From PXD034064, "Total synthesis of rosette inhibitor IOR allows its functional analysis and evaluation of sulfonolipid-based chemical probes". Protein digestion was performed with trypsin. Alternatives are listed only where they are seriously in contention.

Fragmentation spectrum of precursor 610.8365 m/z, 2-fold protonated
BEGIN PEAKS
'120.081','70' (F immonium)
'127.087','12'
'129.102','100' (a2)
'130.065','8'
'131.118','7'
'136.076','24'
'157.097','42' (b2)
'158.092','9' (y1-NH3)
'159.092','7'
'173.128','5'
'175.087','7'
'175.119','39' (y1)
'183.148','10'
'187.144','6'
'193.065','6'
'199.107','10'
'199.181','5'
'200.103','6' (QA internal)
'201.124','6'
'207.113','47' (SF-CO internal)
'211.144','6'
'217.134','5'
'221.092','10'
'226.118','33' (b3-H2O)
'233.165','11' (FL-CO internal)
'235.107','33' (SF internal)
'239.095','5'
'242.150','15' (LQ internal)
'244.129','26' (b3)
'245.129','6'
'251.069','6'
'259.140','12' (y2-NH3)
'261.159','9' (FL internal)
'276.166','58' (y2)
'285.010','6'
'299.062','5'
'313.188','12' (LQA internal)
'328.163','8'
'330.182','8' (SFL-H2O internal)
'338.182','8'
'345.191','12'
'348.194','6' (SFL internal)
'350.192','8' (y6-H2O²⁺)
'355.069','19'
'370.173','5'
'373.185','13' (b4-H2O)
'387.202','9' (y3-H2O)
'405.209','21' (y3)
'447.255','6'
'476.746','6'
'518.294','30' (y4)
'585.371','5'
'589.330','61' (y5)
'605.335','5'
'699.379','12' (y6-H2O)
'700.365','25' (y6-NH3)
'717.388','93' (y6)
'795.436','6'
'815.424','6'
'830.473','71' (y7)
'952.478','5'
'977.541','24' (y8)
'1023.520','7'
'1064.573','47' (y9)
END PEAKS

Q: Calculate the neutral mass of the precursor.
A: It is 1219.658 Da, since (m/z − 1.00728) × 2 gives that value.

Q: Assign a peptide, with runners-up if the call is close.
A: GVSFLQALETR - 0.99

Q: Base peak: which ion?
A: At m/z 129.102 the ion is a2, which denotes the first 2 residues (GV), charge 1+, minus CO.

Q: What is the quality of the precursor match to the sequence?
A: Expected m/z 610.8353; deviation +1.9 ppm.

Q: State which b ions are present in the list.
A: b2 and b3.

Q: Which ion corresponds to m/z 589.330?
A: The peak at m/z 589.330 is the ion y5, which here means the last 5 residues (ALETR), charge 1+.